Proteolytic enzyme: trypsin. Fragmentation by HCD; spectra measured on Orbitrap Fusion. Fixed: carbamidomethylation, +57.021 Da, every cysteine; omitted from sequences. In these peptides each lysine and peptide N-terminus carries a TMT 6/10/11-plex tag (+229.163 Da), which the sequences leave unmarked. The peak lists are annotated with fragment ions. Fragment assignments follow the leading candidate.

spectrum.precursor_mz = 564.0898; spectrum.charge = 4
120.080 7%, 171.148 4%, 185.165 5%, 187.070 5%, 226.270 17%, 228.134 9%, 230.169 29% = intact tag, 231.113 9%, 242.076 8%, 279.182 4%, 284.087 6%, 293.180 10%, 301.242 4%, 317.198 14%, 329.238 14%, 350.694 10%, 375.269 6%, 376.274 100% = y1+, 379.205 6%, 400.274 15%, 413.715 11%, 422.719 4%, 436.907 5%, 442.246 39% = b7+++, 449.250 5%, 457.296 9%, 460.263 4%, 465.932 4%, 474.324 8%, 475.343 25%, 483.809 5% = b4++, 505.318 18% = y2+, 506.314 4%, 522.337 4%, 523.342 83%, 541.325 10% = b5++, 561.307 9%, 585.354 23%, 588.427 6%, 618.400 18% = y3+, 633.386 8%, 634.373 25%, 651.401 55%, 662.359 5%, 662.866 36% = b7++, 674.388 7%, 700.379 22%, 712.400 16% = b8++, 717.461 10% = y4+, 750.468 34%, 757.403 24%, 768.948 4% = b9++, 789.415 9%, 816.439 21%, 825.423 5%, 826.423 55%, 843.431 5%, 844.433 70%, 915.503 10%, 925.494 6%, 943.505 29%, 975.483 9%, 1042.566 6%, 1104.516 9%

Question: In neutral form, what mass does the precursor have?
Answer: Result 2252.330 Da; calc: (m/z − 1.00728) × 4.

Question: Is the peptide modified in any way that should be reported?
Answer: The answer is no.

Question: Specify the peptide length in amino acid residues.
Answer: Residues: 13.

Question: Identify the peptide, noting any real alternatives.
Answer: LKEHDQDVLVLEK
Confidence in the match: confident, 99%

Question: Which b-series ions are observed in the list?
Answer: b4, b5, b7, b8 and b9.

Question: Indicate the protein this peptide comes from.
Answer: Rap guanine nucleotide exchange factor 4 (RAPGEF4, Q8WZA2), residues 467 to 479.